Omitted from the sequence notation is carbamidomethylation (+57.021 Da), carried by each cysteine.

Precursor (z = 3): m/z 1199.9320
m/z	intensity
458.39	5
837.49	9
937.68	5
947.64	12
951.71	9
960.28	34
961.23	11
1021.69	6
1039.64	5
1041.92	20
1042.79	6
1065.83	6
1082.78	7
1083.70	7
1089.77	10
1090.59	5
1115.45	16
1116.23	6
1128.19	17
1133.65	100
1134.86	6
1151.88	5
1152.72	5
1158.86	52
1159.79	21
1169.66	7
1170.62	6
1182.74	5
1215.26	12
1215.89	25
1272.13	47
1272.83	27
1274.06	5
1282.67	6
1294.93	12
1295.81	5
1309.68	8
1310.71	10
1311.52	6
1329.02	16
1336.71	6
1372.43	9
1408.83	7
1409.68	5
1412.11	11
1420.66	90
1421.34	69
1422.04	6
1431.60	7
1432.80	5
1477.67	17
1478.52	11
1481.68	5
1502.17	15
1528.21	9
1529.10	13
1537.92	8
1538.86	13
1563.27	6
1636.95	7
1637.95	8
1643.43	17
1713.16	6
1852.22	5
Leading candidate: SLIDDTNPSLIISFYPGYAVHPDHEATADAVIR [0.90]
Molecular formula: C162H245N41O52
Calculated mass: 3596.7787 Da
Error: -1.3 ppm
Intensity explained: 47%
Bonds covered: 12 of 32
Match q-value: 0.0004
From protein: Uncharacterized protein (NWMN_0530, A0A0H3KEM8)
Protein positions: 104-136
Species: Staphylococcus aureus
Order taken from the database: S1-L2, I3-D5, T6-N7, P8-L10, F14-Y15, P16-V20, P22-D23, H24-D29, A30-R33
Assignments: 458.39: y_4, 1082.78: y_10, 1294.93: y_12, 1431.60: y_13, 960.28: y_18++, 1115.45: y_20++, 1158.86: y_21++, 1215.26: y_22++, 1272.13: y_23++, 1420.66: y_26++, 1528.21: y_28++, 1133.65: y_31+++, 1169.66: b_11, 1282.67: b_12, 1039.64: b_10-NH3, 1477.67: b_27++ or y_27++, 1170.62: b_11 isotope, 1295.81: y_12 isotope

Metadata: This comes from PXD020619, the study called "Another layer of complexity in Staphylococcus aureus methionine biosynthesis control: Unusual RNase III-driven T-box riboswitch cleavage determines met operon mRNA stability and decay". The sample material stems from Staphylococcus aureus subsp. aureus str. Newman. Experimental condition: strain: Newman; material: cells; medium: chemically defined medium without methionine; treatment: methionine addition after methionine deprivation; dose: 10 mM methionine; time: 240 min after methionine addition; method: Orbitrap Elite, label-free. Protease for the digest: trypsin. Fragmented using CID. The fragment scans are low resolution (about ±0.5 m/z).